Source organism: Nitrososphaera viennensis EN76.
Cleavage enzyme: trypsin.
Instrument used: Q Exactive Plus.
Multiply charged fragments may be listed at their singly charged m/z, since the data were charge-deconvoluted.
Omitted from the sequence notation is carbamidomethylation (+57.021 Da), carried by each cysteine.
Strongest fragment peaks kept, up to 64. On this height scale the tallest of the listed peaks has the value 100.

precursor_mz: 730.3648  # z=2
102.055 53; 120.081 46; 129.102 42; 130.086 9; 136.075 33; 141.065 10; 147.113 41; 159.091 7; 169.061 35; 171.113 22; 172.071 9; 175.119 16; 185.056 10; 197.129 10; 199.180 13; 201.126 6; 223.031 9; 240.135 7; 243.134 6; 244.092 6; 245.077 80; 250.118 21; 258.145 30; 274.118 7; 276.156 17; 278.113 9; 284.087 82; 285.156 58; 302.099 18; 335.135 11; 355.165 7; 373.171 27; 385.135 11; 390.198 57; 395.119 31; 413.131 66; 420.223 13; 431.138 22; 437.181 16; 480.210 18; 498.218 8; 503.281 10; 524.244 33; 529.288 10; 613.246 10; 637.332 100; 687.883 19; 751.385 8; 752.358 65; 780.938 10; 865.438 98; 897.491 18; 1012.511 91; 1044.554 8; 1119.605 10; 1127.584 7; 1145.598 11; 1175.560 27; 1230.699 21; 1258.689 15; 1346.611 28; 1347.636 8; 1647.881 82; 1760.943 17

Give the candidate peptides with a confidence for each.
IGNYFLDLGYER
How sure: 0.99

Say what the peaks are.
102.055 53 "Imm-E"; 120.081 46 "Imm-F"; 129.102 42 "none"; 130.086 9 "none"; 136.075 33 "Imm-Y"; 141.065 10 "none"; 147.113 41 "none"; 159.091 7 "none"; 169.061 35 "none"; 171.113 22 "b2+"; 172.071 9 "none"; 175.119 16 "y1+"; 185.056 10 "none"; 197.129 10 "none"; 199.180 13 "none"; 201.126 6 "none"; 223.031 9 "none"; 240.135 7 "none"; 243.134 6 "none"; 244.092 6 "none"; 245.077 80 "none"; 250.118 21 "none"; 258.145 30 "none"; 274.118 7 "none"; 276.156 17 "none"; 278.113 9 "none"; 284.087 82 "none"; 285.156 58 "b3+"; 302.099 18 "none"; 335.135 11 "int. GNY"; 355.165 7 "none"; 373.171 27 "none"; 385.135 11 "none"; 390.198 57 "none"; 395.119 31 "none"; 413.131 66 "none"; 420.223 13 "none"; 431.138 22 "none"; 437.181 16 "none"; 480.210 18 "none"; 498.218 8 "none"; 503.281 10 "none"; 524.244 33 "y4+"; 529.288 10 "none"; 613.246 10 "none"; 637.332 100 "y5+"; 687.883 19 "none"; 751.385 8 "none"; 752.358 65 "y6+"; 780.938 10 "none"; 865.438 98 "y7+"; 897.491 18 "none"; 1012.511 91 "y8+"; 1044.554 8 "none"; 1119.605 10 "none"; 1127.584 7 "none"; 1145.598 11 "none"; 1175.560 27 "y9+"; 1230.699 21 "none"; 1258.689 15 "none"; 1346.611 28 "none"; 1347.636 8 "none"; 1647.881 82 "none"; 1760.943 17 "none"

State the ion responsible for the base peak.
The peak at m/z 637.332 is the ion y5+, which here means the last 5 residues (LGYER), charge 1+.

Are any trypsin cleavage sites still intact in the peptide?
There are none.

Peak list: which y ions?
y1, y4, y5, y6, y7, y8 and y9.

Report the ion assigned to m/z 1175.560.
The ion y9+ accounts for m/z 1175.560: the last 9 residues (YFLDLGYER), charge 1+.